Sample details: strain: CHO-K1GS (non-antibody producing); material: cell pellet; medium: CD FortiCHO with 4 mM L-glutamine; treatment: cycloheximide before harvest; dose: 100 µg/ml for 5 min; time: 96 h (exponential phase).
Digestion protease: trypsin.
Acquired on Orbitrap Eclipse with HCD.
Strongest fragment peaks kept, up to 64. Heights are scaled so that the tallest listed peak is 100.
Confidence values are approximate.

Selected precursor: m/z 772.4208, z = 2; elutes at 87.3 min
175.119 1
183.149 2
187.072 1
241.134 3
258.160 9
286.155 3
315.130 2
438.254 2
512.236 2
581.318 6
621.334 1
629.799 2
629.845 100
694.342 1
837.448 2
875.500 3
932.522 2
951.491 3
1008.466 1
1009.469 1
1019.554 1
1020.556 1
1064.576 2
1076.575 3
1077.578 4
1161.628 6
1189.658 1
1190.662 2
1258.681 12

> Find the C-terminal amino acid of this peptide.
Arginine (R).

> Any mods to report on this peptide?
No, nothing to report.

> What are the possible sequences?
WVPPLNSELYGLR
ID confidence: confident

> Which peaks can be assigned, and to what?
175.119: y1, 258.160: a2, 286.155: b2, 581.318: y10++, 621.334: y11-NH3++, 629.845: y11++, 837.448: y7, 951.491: y8, 1064.576: y9, 1161.628: y10, 1258.681: y11

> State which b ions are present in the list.
b2.

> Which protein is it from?
NADH dehydrogenase [ubiquinone] 1 alpha subcomplex subunit 13 (Ndufa13, A0A9J7JCA1), residues 135 to 147 (shared; other genes: 1).

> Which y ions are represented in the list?
y1, y7, y8, y9, y10 and y11.